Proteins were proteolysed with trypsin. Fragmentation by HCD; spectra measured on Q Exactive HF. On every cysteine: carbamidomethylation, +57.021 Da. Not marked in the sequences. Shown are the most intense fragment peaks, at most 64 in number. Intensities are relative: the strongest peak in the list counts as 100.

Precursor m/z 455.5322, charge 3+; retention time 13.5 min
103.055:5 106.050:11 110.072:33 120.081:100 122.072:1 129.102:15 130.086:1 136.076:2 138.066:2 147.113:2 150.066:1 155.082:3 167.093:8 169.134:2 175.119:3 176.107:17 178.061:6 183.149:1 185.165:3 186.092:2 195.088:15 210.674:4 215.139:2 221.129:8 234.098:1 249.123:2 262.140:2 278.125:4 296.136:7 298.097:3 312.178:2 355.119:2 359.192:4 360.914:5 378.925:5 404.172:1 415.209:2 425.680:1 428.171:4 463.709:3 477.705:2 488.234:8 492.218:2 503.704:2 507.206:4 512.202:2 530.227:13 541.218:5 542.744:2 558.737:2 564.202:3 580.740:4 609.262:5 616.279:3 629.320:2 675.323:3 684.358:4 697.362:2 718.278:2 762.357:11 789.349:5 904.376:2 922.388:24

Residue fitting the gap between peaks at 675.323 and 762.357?
The separation is 87.034, consistent with serine (S) at residue mass 87.032.

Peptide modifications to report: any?
The answer is no.

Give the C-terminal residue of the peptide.
Serine, written S.

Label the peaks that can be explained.
120.081 immonium F | 110.072 immonium H | 922.388 y8+ | 195.088 internal-GH | 530.227 y9++ | 762.357 y7+ | 106.050 y1+ | 221.129 a2+ | 167.093 internal-GH-CO | 296.136 internal-TGH | 609.262 y11++ | 278.125 internal-TGH-H2O | 580.740 b10++ | 359.192 y4+ | 675.323 y6+ | 155.082 internal-PG | 298.097 internal-HC | 564.202 internal-CSCR | 558.737 y10++ | 249.123 b2+ | 262.140 y3+ | 904.376 y8-H2O+ | 503.704 b8++ | 355.119 internal-GHC | 404.172 internal-SCR

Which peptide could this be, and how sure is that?
FTGHCSCRPGVS (99%)

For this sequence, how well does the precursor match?
The theoretical value, m/z 455.5327, yields a relative error of -1.0 ppm.